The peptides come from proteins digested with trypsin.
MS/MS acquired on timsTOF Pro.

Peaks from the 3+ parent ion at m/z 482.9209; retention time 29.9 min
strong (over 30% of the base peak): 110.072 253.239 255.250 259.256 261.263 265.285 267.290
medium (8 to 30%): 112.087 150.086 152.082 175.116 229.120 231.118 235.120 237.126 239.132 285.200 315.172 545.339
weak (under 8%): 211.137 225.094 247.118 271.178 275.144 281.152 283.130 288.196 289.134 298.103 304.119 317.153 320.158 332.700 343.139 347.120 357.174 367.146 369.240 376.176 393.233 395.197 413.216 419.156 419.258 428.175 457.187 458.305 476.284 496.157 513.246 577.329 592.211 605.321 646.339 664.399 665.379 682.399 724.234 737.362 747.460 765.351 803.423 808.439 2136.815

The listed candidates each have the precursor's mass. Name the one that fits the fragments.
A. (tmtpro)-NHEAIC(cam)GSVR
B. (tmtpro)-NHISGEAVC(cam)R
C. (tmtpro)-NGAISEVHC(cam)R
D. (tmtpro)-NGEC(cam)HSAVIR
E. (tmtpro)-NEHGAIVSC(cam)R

D, sequence (tmtpro)-NGEC(cam)HSAVIR. Per candidate, the matched b and y ions number 2 for A, 2 for B, 3 for C, 8 for D and 2 for E.

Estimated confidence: confident
Peak assignments: 175.116 = y(1), 458.305 = y(4), 545.339 = y(5), 682.399 = y(6), 419.258 = b(1), 476.284 = b(2), 605.321 = b(3), 765.351 = b(4), 271.178 = y(2)-NH3, 665.379 = y(6)-NH3, 332.700 = y(6)-H2O++, 577.329 = a(3), 110.072 = imm H, 112.087 = imm R-NH3